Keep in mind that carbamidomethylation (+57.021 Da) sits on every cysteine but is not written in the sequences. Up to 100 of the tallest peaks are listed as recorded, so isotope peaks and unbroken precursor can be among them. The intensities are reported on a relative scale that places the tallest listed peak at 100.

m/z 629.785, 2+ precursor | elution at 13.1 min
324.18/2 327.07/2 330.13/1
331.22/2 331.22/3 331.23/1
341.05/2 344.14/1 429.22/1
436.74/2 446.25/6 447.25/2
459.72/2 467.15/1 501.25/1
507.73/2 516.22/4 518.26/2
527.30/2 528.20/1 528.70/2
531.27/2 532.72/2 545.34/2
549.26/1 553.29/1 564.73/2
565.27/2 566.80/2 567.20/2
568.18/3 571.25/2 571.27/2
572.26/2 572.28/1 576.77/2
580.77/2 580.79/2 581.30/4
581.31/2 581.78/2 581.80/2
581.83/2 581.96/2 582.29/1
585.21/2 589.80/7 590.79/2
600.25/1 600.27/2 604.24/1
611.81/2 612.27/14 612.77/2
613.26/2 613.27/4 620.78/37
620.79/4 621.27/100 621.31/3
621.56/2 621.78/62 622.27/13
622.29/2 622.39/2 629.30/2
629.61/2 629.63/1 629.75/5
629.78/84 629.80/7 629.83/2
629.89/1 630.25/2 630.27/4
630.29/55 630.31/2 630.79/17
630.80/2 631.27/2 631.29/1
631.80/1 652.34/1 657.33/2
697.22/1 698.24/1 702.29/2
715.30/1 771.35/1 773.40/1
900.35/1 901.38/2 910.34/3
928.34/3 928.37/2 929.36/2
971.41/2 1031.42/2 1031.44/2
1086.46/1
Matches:
- QVNY[Phospho]EVDRR (98%)
Calculated mass: 1257.5503 Da | Bonds covered: 4 of 8 | Precursor neutral mass: 1257.555 Da | Residues the ladder does not order: Q1-V2, N3-Y4, E5-V6
Fragment ions: 331.22: y2, 429.22: y3-NH3, 446.25: y3, 447.25: y3+i, 516.22: y7²⁺, 527.30: y4-H2O, 567.20: b4-H2O, 568.18: b4-NH3, 580.79: p-H3PO4²⁺, 585.21: b4, 620.78: p-H2O²⁺, 621.27: p-NH3²⁺, 621.78: p-NH3²⁺+i, 622.27: p-NH3²⁺+2i, 629.78: p²⁺, 657.33: y5-NH3, 697.22: b5-NH3, 900.35: a7, 910.34: b7-H2O, 928.34: b7, 1031.42: y7

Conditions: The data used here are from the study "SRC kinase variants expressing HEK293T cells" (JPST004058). This sample is of Homo sapiens origin. Proteins were proteolysed with trypsin.